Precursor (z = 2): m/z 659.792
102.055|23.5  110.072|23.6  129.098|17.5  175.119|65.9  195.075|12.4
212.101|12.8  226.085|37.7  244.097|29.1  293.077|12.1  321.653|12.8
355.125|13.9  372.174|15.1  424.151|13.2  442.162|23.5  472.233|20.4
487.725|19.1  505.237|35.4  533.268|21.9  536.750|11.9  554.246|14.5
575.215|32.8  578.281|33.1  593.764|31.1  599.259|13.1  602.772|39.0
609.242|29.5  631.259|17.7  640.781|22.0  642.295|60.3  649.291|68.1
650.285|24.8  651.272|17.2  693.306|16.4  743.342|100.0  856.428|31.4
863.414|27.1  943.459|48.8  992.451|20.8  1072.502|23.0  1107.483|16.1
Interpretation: NPDEGLDHHER (confidence 99%)
Elemental formula: C53H79N19O21
Cleavages seen: 7 of 10
Source protein: Transforming growth factor beta receptor 3 (TGFBR3, Q90998)
Protein positions: 71-81
Protein's organism: Gallus gallus
Precursor neutral mass: 1317.569 Da
Stretches of unproven order: G5-L6, H8-E10
Explained peaks:
| m/z | ion |
|---|---|
| 102.055 | immonium E |
| 110.072 | immonium H |
| 175.119 | y1 |
| 195.075 | b2-NH3 |
| 212.101 | b2 |
| 487.725 | y8-H2O 2+ |
| 554.246 | y9 2+ |
| 578.281 | y4 |
| 593.764 | y10-H2O 2+ |
| 602.772 | y10 2+ |
| 693.306 | y5 |
| 863.414 | y7 |
| 992.451 | y8 |
| 1107.483 | y9 |
Likely also present: ENESITHNTDR, 2+, precursor 658.30. Ions: y4 505.237, y5 642.295, y6 743.342, y7 856.428, y8 943.459, y9 1072.502

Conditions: Species of origin: Gallus gallus. The sample: strain: specific-pathogen-free White Leghorn; material: spleen; time: 4 days post-infection. The proteins underwent trypsin digestion. What were the spectra measured on? Q Exactive.